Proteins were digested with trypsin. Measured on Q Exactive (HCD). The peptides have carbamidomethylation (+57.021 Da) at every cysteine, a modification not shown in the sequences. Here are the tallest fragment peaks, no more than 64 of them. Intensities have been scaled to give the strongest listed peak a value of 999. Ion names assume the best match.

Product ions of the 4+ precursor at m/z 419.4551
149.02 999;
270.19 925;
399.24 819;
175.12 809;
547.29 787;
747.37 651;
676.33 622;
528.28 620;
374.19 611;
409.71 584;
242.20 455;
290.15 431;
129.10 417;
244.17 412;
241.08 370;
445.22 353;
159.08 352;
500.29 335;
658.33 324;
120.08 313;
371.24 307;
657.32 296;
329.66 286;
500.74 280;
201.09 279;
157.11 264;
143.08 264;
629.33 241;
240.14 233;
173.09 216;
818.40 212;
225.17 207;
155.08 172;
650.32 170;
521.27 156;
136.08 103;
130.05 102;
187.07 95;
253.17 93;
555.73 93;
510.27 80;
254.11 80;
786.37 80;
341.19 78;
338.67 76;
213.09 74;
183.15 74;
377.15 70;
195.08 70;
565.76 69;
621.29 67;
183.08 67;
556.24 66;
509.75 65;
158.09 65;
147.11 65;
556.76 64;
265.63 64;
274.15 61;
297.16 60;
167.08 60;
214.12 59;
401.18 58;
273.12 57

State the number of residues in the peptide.
14 residues long.

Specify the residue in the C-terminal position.
Arginine, i.e. R.

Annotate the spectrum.
175.12 [y1], 290.15 [y2], 547.29 [y4], 274.15 [y4++], 676.33 [y5], 338.67 [y5++], 747.37 [y6], 374.19 [y6++], 818.40 [y7], 409.71 [y7++], 445.22 [y8++], 509.75 [y9++], 270.19 [b2], 399.24 [b3], 528.28 [b4], 657.32 [b5], 786.37 [b6], 157.11 [y1-H2O], 158.09 [y1-NH3], 273.12 [y2-NH3], 401.18 [y3-H2O], 265.63 [y4-NH3++], 658.33 [y5-H2O], 329.66 [y5-H2O++], 500.74 [y9-H2O++], 565.76 [y10-NH3++], 253.17 [b2-NH3], 510.27 [b4-H2O], 242.20 [a2], 371.24 [a3], 500.29 [a4], 629.33 [a5], 143.08 [AA internal], 173.09 [EA-CO internal], 183.08 [EA-H2O internal], 201.09 [EA internal], 214.12 [AAA internal]

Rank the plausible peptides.
RLEEEEAAAEKEDR (0.99)

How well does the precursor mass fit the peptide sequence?
The computed m/z is 419.4537; the error is therefore +3.4 ppm.

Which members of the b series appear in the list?
b2, b3, b4, b5 and b6.

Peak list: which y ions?
y1, y2, y4, y5, y6, y7, y8 and y9.

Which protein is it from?
28S rRNA (uridine-N(3))-methyltransferase (SPOUT1, Q5T280), residues 56 to 69.